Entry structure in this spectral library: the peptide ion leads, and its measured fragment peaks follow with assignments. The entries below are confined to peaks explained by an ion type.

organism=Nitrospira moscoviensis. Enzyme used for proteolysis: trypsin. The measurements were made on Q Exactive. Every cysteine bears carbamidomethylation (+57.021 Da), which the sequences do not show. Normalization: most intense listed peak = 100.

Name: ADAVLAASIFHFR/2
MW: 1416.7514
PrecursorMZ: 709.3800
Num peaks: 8
110.071 20 Imm-H
120.081 29 Imm-F
175.118 33 y1
187.071 32 b2
258.107 100 b3
357.174 22 b4
806.423 31 y6
948.502 67 y8
Confidence: 99%

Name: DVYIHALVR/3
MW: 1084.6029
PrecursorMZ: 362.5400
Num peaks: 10
86.097 44 Imm-L/I
88.040 17 a1
110.071 46 Imm-H
136.075 49 Imm-Y
175.118 26 y1
187.107 100 a2
298.186 80 y5^2+
387.267 14 y3
458.307 49 y4
595.360 29 y5
Confidence: 99%